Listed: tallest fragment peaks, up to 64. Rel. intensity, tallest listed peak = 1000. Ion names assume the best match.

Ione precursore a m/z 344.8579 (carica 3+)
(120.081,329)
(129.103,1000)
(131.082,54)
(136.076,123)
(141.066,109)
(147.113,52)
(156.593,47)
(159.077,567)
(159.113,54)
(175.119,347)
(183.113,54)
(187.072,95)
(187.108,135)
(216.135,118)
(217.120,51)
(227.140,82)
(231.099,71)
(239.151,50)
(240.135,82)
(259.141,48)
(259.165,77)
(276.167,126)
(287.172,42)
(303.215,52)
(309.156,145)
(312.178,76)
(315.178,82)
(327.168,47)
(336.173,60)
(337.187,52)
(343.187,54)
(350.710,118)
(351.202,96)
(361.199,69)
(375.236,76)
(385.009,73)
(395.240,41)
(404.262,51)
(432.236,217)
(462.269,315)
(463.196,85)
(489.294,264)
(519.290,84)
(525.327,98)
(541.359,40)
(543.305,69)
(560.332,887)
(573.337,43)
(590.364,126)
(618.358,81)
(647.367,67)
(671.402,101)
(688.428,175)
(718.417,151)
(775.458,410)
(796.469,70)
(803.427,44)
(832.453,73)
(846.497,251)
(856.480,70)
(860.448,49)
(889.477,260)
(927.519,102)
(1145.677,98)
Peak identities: y1 +K at 147.11, y2 +R at 303.22, y3 +W at 489.29, y4 +A at 560.33, y5 +K at 688.43, y6 +S at 775.46, y7 +A at 846.50, b2 +DA at 187.07, y1-H2O at 129.10, y4-NH3 at 543.31, y5-NH3 at 671.40, a2 at 159.08, internal ASK at 287.17
Top candidate: DAASKAWRK (confident, 99%)
PTMs: none
Chemical formula: C45H73N15O13
Theoretical neutral mass: 1031.5512 Da
Precursor mass error: +0.6 ppm
Explained intensity: 44%
Bond coverage: 7 of 8
Taxon: Homo sapiens
Precursor neutral mass: 1031.552 Da

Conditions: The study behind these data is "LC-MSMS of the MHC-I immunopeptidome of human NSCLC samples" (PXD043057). Species sampled: Homo sapiens. Conditions of this sample: material: lung tumor tissue; clinical group: non-small cell lung carcinoma; extract: MHC class I immunoprecipitation (W6/32), eluted peptides. The spectra come from peptides that were not subjected to protease digestion. Data were collected on orbitrap.